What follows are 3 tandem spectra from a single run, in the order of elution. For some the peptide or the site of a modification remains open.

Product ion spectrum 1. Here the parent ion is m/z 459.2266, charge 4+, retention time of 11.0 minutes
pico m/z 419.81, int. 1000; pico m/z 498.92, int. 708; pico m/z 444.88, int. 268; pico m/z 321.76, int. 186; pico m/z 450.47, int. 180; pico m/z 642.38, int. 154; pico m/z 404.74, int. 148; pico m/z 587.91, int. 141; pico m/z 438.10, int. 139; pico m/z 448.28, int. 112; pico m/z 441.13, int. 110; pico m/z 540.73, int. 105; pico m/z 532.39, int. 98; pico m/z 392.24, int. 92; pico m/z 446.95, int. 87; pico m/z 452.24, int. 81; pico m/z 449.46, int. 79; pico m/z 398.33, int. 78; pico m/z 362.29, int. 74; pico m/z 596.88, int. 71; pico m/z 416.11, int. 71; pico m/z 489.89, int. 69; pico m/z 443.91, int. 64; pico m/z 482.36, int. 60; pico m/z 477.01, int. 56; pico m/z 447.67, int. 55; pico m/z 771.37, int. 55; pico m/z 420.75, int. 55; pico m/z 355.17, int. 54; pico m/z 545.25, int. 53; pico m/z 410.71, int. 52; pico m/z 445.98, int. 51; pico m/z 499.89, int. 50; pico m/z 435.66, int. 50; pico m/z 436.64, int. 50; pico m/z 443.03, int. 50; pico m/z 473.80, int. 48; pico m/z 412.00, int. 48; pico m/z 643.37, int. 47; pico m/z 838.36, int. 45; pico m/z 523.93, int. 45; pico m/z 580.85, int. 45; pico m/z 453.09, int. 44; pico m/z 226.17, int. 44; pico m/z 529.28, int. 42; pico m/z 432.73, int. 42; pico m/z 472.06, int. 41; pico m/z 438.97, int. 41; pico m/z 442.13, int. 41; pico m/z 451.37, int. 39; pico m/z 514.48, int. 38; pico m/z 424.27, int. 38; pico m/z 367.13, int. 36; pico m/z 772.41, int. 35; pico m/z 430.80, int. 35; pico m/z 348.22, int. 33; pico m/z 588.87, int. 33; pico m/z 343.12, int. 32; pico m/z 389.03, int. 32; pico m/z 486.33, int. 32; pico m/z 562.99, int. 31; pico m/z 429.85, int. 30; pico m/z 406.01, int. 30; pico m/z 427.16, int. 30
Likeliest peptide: RGEEGH(+57.02)DPKEPEQLR, 50%; else (+57.02)-RGEEGHDPKEPEQLR, 15%; else RGEE(+57.02)GHDPKEPEQLR, 5%; else something unlisted, 30%
Explained peaks for the first candidate:
pico m/z 419.81, int. 1000 b7^2; pico m/z 498.92, int. 708 y8^2; pico m/z 444.88, int. 268 none; pico m/z 321.76, int. 186 y5^2; pico m/z 450.47, int. 180 y7^2; pico m/z 642.38, int. 154 y5; pico m/z 404.74, int. 148 none; pico m/z 587.91, int. 141 b10-H2O^2; pico m/z 438.10, int. 139 none; pico m/z 448.28, int. 112 none; pico m/z 441.13, int. 110 none; pico m/z 540.73, int. 105 none; pico m/z 532.39, int. 98 b9^2; pico m/z 392.24, int. 92 none; pico m/z 446.95, int. 87 none; pico m/z 452.24, int. 81 none; pico m/z 449.46, int. 79 none; pico m/z 398.33, int. 78 none; pico m/z 362.29, int. 74 none; pico m/z 596.88, int. 71 none; pico m/z 416.11, int. 71 none; pico m/z 489.89, int. 69 none; pico m/z 443.91, int. 64 none; pico m/z 482.36, int. 60 none; pico m/z 477.01, int. 56 none; pico m/z 447.67, int. 55 none; pico m/z 771.37, int. 55 y6; pico m/z 420.75, int. 55 none; pico m/z 355.17, int. 54 none; pico m/z 545.25, int. 53 y4; pico m/z 410.71, int. 52 none; pico m/z 445.98, int. 51 none; pico m/z 499.89, int. 50 none; pico m/z 435.66, int. 50 none; pico m/z 436.64, int. 50 none; pico m/z 443.03, int. 50 none; pico m/z 473.80, int. 48 none; pico m/z 412.00, int. 48 none; pico m/z 643.37, int. 47 y5 M+1; pico m/z 838.36, int. 45 b7; pico m/z 523.93, int. 45 none; pico m/z 580.85, int. 45 none; pico m/z 453.09, int. 44 none; pico m/z 226.17, int. 44 none; pico m/z 529.28, int. 42 b5; pico m/z 432.73, int. 42 none; pico m/z 472.06, int. 41 none; pico m/z 438.97, int. 41 none; pico m/z 442.13, int. 41 none; pico m/z 451.37, int. 39 none; pico m/z 514.48, int. 38 none; pico m/z 424.27, int. 38 none; pico m/z 367.13, int. 36 none; pico m/z 772.41, int. 35 y6 M+1; pico m/z 430.80, int. 35 none; pico m/z 348.22, int. 33 none; pico m/z 588.87, int. 33 none; pico m/z 343.12, int. 32 b3; pico m/z 389.03, int. 32 none; pico m/z 486.33, int. 32 none; pico m/z 562.99, int. 31 none; pico m/z 429.85, int. 30 none; pico m/z 406.01, int. 30 none; pico m/z 427.16, int. 30 none

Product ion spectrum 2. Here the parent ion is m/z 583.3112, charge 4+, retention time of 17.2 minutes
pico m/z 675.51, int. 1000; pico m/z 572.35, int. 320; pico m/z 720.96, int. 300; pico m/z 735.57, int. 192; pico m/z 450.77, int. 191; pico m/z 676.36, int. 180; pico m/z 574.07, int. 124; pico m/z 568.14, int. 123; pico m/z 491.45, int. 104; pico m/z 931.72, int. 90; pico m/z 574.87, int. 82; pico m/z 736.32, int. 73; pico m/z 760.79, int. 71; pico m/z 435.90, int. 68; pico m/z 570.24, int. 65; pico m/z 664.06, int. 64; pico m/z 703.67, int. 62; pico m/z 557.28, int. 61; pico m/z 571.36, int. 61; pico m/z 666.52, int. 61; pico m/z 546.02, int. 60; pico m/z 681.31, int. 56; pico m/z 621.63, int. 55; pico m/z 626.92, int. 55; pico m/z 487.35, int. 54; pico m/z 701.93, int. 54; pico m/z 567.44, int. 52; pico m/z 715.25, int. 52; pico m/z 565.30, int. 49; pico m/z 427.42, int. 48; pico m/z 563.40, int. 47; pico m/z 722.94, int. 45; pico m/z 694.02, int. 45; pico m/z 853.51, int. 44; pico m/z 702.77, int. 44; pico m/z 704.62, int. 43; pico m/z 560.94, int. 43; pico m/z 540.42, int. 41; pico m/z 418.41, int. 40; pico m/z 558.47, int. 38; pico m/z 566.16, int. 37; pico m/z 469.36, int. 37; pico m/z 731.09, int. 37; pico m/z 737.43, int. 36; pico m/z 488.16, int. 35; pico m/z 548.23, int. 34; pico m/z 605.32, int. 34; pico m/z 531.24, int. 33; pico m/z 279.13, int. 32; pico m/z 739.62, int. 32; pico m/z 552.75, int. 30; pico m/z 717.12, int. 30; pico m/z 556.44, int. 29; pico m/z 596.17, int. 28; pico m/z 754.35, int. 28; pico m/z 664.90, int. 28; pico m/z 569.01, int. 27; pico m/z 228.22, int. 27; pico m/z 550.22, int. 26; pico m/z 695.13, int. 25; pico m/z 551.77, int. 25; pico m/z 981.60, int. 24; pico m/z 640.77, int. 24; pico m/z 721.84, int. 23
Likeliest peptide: (+57.02)-LGIKPESAQPHRPTTNPNTSK, 80%; else something unlisted, 20%
Explained peaks:
pico m/z 675.51, int. 1000 y12^2; pico m/z 572.35, int. 320 none; pico m/z 720.96, int. 300 y20^3; pico m/z 735.57, int. 192 none; pico m/z 450.77, int. 191 y12^3; pico m/z 676.36, int. 180 none; pico m/z 574.07, int. 124 none; pico m/z 568.14, int. 123 none; pico m/z 491.45, int. 104 b9^2; pico m/z 931.72, int. 90 y17^2; pico m/z 574.87, int. 82 none; pico m/z 736.32, int. 73 none; pico m/z 760.79, int. 71 none; pico m/z 435.90, int. 68 none; pico m/z 570.24, int. 65 none; pico m/z 664.06, int. 64 none; pico m/z 703.67, int. 62 none; pico m/z 557.28, int. 61 none; pico m/z 571.36, int. 61 none; pico m/z 666.52, int. 61 none; pico m/z 546.02, int. 60 none; pico m/z 681.31, int. 56 none; pico m/z 621.63, int. 55 none; pico m/z 626.92, int. 55 y11^2; pico m/z 487.35, int. 54 none; pico m/z 701.93, int. 54 none; pico m/z 567.44, int. 52 none; pico m/z 715.25, int. 52 none; pico m/z 565.30, int. 49 none; pico m/z 427.42, int. 48 none; pico m/z 563.40, int. 47 none; pico m/z 722.94, int. 45 none; pico m/z 694.02, int. 45 none; pico m/z 853.51, int. 44 b8; pico m/z 702.77, int. 44 none; pico m/z 704.62, int. 43 none; pico m/z 560.94, int. 43 none; pico m/z 540.42, int. 41 none; pico m/z 418.41, int. 40 none; pico m/z 558.47, int. 38 none; pico m/z 566.16, int. 37 none; pico m/z 469.36, int. 37 b4; pico m/z 731.09, int. 37 none; pico m/z 737.43, int. 36 none; pico m/z 488.16, int. 35 none; pico m/z 548.23, int. 34 none; pico m/z 605.32, int. 34 none; pico m/z 531.24, int. 33 none; pico m/z 279.13, int. 32 none; pico m/z 739.62, int. 32 none; pico m/z 552.75, int. 30 none; pico m/z 717.12, int. 30 none; pico m/z 556.44, int. 29 none; pico m/z 596.17, int. 28 none; pico m/z 754.35, int. 28 none; pico m/z 664.90, int. 28 none; pico m/z 569.01, int. 27 none; pico m/z 228.22, int. 27 b2; pico m/z 550.22, int. 26 none; pico m/z 695.13, int. 25 none; pico m/z 551.77, int. 25 none; pico m/z 981.60, int. 24 b9; pico m/z 640.77, int. 24 none; pico m/z 721.84, int. 23 none

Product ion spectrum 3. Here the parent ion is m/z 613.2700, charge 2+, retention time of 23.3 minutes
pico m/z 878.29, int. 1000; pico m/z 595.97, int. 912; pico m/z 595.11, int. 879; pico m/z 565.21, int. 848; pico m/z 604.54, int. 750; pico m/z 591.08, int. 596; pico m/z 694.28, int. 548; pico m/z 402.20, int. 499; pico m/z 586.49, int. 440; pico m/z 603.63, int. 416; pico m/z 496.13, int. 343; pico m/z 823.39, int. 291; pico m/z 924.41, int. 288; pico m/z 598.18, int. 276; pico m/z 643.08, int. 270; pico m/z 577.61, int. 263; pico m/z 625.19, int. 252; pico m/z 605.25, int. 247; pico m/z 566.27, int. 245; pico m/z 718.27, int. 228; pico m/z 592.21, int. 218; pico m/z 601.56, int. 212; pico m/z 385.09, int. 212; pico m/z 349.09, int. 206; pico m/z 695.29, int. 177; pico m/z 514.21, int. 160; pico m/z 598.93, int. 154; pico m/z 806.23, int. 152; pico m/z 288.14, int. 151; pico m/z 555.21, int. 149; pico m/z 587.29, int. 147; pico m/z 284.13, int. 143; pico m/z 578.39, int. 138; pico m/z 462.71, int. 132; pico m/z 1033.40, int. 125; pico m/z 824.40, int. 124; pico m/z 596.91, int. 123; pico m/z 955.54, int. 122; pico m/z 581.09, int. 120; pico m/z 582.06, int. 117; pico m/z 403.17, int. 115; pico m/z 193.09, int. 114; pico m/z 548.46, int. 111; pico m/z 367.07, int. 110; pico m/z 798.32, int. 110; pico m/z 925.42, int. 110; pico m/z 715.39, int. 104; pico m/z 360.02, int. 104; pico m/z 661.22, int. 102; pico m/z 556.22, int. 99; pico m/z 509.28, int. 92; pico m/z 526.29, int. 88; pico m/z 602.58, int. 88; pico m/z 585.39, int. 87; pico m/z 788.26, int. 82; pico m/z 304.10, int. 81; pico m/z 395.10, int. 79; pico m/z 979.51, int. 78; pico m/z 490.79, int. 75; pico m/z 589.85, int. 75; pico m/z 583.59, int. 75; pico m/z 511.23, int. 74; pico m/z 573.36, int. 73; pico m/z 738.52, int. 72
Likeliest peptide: (+57.02)-EDTEEYNLR, 40%; else E(+57.02)DTEEYNLR, 20%; else ED(+57.02)TEEYNLR, 15%; else something unlisted, 25%
Explained peaks for the first candidate:
pico m/z 878.29, int. 1000 none; pico m/z 595.97, int. 912 none; pico m/z 595.11, int. 879 none; pico m/z 565.21, int. 848 y4; pico m/z 604.54, int. 750 precursor-H2O^2; pico m/z 591.08, int. 596 none; pico m/z 694.28, int. 548 y5; pico m/z 402.20, int. 499 y3; pico m/z 586.49, int. 440 none; pico m/z 603.63, int. 416 none; pico m/z 496.13, int. 343 none; pico m/z 823.39, int. 291 y6; pico m/z 924.41, int. 288 y7; pico m/z 598.18, int. 276 none; pico m/z 643.08, int. 270 none; pico m/z 577.61, int. 263 none; pico m/z 625.19, int. 252 none; pico m/z 605.25, int. 247 none; pico m/z 566.27, int. 245 y4 M+1; pico m/z 718.27, int. 228 none; pico m/z 592.21, int. 218 none; pico m/z 601.56, int. 212 none; pico m/z 385.09, int. 212 b3-H2O; pico m/z 349.09, int. 206 none; pico m/z 695.29, int. 177 y5 M+1; pico m/z 514.21, int. 160 b4-H2O; pico m/z 598.93, int. 154 none; pico m/z 806.23, int. 152 b6-H2O; pico m/z 288.14, int. 151 y2; pico m/z 555.21, int. 149 none; pico m/z 587.29, int. 147 none; pico m/z 284.13, int. 143 b2-H2O; pico m/z 578.39, int. 138 none; pico m/z 462.71, int. 132 y7^2; pico m/z 1033.40, int. 125 b8-H2O; pico m/z 824.40, int. 124 y6 M+1; pico m/z 596.91, int. 123 none; pico m/z 955.54, int. 122 none; pico m/z 581.09, int. 120 none; pico m/z 582.06, int. 117 none; pico m/z 403.17, int. 115 none; pico m/z 193.09, int. 114 none; pico m/z 548.46, int. 111 none; pico m/z 367.07, int. 110 none; pico m/z 798.32, int. 110 none; pico m/z 925.42, int. 110 y7 M+1; pico m/z 715.39, int. 104 none; pico m/z 360.02, int. 104 none; pico m/z 661.22, int. 102 b5; pico m/z 556.22, int. 99 none; pico m/z 509.28, int. 92 none; pico m/z 526.29, int. 88 none; pico m/z 602.58, int. 88 none; pico m/z 585.39, int. 87 none; pico m/z 788.26, int. 82 none; pico m/z 304.10, int. 81 none; pico m/z 395.10, int. 79 none; pico m/z 979.51, int. 78 none; pico m/z 490.79, int. 75 none; pico m/z 589.85, int. 75 none; pico m/z 583.59, int. 75 none; pico m/z 511.23, int. 74 y8-H2O^2; pico m/z 573.36, int. 73 none; pico m/z 738.52, int. 72 none

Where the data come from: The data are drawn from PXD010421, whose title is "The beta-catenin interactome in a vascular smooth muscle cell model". Biological source: Rattus norvegicus. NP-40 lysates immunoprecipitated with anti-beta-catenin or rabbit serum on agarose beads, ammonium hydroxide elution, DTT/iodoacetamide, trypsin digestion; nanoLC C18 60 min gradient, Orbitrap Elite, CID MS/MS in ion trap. Sample conditions: strain: A10 (ATCC CRL-1476); material: aortic vascular smooth muscle cells; medium: high glucose DMEM with 10% fetal bovine serum; treatment: rabbit serum control pull-down; extract: immunoprecipitate eluate. Proteolytic enzyme: trypsin. Instrument: LTQ Orbitrap Elite (fragmentation by CID). Low-resolution MS/MS; allow 0.5 m/z on fragment masses.